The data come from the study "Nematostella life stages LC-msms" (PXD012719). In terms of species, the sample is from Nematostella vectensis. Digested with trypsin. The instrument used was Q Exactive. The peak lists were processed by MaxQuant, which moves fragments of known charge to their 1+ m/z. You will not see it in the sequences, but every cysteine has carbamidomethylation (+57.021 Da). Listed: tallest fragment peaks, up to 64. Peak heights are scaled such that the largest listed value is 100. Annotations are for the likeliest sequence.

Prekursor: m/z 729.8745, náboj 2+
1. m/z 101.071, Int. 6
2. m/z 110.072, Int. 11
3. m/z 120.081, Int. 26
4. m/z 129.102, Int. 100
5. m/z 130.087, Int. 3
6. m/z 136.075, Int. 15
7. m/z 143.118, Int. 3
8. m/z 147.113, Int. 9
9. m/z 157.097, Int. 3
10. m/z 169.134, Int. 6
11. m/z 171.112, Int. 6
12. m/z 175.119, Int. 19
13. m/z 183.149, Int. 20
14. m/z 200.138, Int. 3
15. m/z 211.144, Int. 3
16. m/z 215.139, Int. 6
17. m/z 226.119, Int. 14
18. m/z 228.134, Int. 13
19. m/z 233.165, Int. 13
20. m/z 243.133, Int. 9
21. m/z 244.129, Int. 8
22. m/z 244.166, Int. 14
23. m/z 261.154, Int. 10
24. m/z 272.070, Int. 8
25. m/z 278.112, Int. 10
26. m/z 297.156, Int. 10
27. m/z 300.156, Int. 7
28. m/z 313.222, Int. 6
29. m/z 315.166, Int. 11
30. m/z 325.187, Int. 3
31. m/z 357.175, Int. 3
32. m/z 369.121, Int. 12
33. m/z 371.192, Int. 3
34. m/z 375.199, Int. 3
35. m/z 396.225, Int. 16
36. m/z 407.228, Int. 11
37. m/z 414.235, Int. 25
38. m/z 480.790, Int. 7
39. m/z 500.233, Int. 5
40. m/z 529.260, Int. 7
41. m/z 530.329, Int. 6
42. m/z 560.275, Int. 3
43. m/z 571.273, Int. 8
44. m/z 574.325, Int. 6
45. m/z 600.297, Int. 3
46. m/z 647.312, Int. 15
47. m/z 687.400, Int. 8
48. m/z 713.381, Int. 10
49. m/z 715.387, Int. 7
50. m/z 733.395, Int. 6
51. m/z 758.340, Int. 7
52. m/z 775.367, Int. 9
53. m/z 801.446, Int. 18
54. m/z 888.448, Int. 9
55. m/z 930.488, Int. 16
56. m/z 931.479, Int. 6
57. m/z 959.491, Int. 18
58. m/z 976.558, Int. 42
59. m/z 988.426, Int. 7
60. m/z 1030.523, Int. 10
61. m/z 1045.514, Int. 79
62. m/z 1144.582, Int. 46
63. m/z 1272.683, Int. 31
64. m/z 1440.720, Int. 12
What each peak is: 175.12 -> y1 +R; 530.33 -> y4 +LIE; 801.45 -> y7 +AAE; 930.49 -> y8 +E; 1045.51 -> y9 +D; 1144.58 -> y10 +V; 1272.68 -> y11 +K; 315.17 -> b3 +ADK; 414.24 -> b4 +V; 529.26 -> b5 +D; 713.38 -> y6-NH3; 297.16 -> b3-H2O; 396.23 -> b4-H2O
Suggested sequence: ADKVDEAAELIER, probability 0.99
PTMs: none; Elemental formula: C61H103N17O24; Backbone bonds with an ion: 7 of 12; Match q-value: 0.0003; Protein: Phospholipid-transporting ATPase (NEMVEDRAFT_v1g10129, A7SJW8); Precursor neutral mass: 1457.734 Da; Stretches of unproven order: A1-D2, A7-E9, L10-E12